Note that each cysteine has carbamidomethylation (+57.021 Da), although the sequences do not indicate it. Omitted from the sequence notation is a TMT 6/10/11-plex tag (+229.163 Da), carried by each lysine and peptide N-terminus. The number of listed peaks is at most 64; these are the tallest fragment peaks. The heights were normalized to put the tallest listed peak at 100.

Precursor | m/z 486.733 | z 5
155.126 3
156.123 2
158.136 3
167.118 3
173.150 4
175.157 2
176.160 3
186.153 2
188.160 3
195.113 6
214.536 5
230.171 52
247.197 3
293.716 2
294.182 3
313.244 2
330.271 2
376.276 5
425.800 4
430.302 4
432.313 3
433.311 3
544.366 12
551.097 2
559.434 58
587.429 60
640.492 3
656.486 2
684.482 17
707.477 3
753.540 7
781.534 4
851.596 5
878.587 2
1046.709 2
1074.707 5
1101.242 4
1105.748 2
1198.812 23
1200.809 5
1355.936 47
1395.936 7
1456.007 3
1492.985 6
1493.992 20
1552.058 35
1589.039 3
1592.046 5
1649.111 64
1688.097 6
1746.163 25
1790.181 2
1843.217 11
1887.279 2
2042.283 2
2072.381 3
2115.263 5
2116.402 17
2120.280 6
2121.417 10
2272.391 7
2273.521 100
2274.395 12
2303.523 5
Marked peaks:
ion	m/z
y9	1649.111
b1	587.429
a1	559.434
intact tag	230.171
y6	1355.936
y8	1552.058
y10	1746.163
b2	684.482
y3	544.366
y11	1843.217
a3	753.540
internal-PP	195.113
y1	376.276
b6	1074.707
b3	781.534
internal-PP-CO	167.118
internal-PPV	294.182
a6	1046.709
a2	656.486
b4	878.587
internal-PPVPKK	1105.748
What it could be: {"KPPPPVPKKPAK": "99%"}
Intensity explained: 57% | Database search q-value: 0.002 | Residues whose order the peaks leave open: P5-V6, P7-K9, P10-A11

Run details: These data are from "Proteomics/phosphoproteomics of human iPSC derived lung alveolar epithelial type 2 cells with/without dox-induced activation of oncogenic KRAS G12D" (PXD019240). Biological source: Homo sapiens. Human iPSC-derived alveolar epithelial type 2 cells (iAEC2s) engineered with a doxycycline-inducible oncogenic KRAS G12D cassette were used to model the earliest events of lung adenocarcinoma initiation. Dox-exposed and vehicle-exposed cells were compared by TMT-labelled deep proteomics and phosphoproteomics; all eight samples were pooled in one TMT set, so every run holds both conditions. Conditions of this sample: strain: iPSC line with NKX2-1 GFP and SFTPC tdTomato reporters; material: iPSC-derived alveolar epithelial type 2 cells; genotype: doxycycline-inducible KRAS G12D in AAVS1; extract: phosphopeptide enrichment; tmt mix: doxycycline vs vehicle. Protease: trypsin. What were the spectra measured on? Q Exactive HF-X. Fragment peaks have been charge-reduced to 1+ wherever their charge could be determined.